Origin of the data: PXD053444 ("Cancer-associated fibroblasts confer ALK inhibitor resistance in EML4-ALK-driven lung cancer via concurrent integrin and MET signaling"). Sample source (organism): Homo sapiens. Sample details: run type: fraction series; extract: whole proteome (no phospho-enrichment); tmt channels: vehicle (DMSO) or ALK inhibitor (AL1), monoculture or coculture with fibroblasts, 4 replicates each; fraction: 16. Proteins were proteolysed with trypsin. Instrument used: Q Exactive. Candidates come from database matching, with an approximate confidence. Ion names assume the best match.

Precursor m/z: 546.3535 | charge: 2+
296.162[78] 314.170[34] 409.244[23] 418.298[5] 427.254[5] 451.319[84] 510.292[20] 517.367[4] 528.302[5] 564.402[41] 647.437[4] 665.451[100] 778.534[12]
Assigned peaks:
y1 +K(+304.21) 451.319
y2 +L 564.402
y3 +T 665.451
y4 +I 778.534
b3 +(+42.01)-AVT 314.170
b4 +I 427.254
b5 +T 528.302
y3-18 647.437
b3-18 296.162
b4-18 409.244
b5-18 510.292
Sequences that fit:
1) (+42.01)-AVTITLK(+304.21), very high
Modified residues: acetylation on the N-terminus and a TMTpro tag on K7
Precursor mass error: +0.2 ppm
Bond coverage: 4 of 6
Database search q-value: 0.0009
Source protein: UV excision repair protein RAD23 homolog A (RAD23A, P54725)
Neutral mass: 1090.692 Da
Order not fixed by the main ion series: A1-T3